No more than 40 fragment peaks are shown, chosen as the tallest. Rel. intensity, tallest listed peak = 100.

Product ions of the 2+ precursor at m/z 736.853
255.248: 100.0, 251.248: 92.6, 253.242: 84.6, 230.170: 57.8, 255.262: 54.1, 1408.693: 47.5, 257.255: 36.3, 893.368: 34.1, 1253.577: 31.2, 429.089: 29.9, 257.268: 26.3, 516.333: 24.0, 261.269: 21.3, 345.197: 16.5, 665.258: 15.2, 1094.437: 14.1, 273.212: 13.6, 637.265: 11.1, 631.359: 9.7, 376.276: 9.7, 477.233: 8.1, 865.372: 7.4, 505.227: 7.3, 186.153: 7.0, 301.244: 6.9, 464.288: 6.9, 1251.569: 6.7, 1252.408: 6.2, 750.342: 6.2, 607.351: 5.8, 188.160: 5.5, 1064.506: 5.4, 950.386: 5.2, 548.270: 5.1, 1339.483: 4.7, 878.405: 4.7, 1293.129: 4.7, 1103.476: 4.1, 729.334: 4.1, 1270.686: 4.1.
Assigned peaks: {"376.276": "y1", "345.197": "b1", "505.227": "b2", "665.258": "b3", "893.368": "b5", "950.386": "b6", "516.333": "y3-CH4SO", "631.359": "y4-CH4SO", "1064.506": "y7-CH4SO", "477.233": "a2", "637.265": "a3", "865.372": "a5", "230.170": "intact tag"}
Candidate sequences:
1) [+229.1629]-DC[+57.0215]C[+57.0215]LDGM[+15.9949]K[+229.1629] | good
Modifications: a TMT 6/10/11-plex tag on the N-terminus, carbamidomethylation on C2, carbamidomethylation on C3, oxidation on M7 and a TMT 6/10/11-plex tag on K8; Formula: C53[13C]8H103N13[15N]2O20S3; Matched intensity: 25%; Cleavages seen: 6 of 7; Source protein: Complement C3-like (A0A3Q2EAS2); Taxon: Cyprinodon variegatus; Observed mass: 1471.691 Da; Order not shown by the fragments: L4-D5

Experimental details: The sample material stems from Cyprinodon variegatus. Conditions of this sample: run type: fraction series; material: liver; sex: male; TMT mix: 5 ethinyl estradiol 100 ng/L pools and 5 solvent control (DMSO) pools; time: 7 days exposure. The sample was digested using trypsin. Data acquired on LTQ Orbitrap Elite.